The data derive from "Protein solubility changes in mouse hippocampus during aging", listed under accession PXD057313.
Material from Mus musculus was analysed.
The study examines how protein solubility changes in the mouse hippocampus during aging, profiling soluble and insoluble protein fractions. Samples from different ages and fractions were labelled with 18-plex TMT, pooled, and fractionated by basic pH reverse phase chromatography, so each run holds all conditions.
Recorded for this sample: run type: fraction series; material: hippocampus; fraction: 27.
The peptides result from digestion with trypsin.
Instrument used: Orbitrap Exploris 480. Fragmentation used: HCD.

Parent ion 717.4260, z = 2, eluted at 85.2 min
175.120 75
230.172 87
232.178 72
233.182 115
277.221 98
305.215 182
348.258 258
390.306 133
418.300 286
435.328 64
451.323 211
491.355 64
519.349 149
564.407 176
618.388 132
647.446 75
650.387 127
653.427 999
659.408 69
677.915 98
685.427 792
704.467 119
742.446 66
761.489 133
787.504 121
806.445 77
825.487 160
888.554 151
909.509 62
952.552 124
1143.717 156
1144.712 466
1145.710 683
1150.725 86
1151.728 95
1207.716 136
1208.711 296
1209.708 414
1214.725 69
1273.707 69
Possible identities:
- (tmtpro)-LTM(ox)GM(ox)LK(tmtpro), probability 0.90
Calculated mass: 1432.8279 Da; Share of listed intensity explained: 31%; Bonds covered: 4 of 6; Source protein: SRC kinase signaling inhibitor 1 (Srcin1, Q9QWI6); Residues: 286-292; Neutral mass: 1432.837 Da; Stretches of unproven order: M3-M5
Peak identities:
175.120 75 unassigned
230.172 87 unassigned
232.178 72 unassigned
233.182 115 unassigned
277.221 98 unassigned
305.215 182 tag ion
348.258 258 unassigned
390.306 133 a1
418.300 286 b1
435.328 64 unassigned
451.323 211 y1
491.355 64 a2
519.349 149 b2
564.407 176 y2
618.388 132 unassigned
647.446 75 unassigned
650.387 127 unassigned
653.427 999 unassigned
659.408 69 b4-CH4SO
677.915 98 unassigned
685.427 792 parent-CH4SO++
704.467 119 y4-CH4SO
742.446 66 unassigned
761.489 133 unassigned
787.504 121 unassigned
806.445 77 b5-CH4SO
825.487 160 unassigned
888.554 151 unassigned
909.509 62 unassigned
952.552 124 y6-CH4SO
1143.717 156 unassigned
1144.712 466 unassigned
1145.710 683 unassigned
1150.725 86 unassigned
1151.728 95 unassigned
1207.716 136 unassigned
1208.711 296 unassigned
1209.708 414 unassigned
1214.725 69 unassigned
1273.707 69 unassigned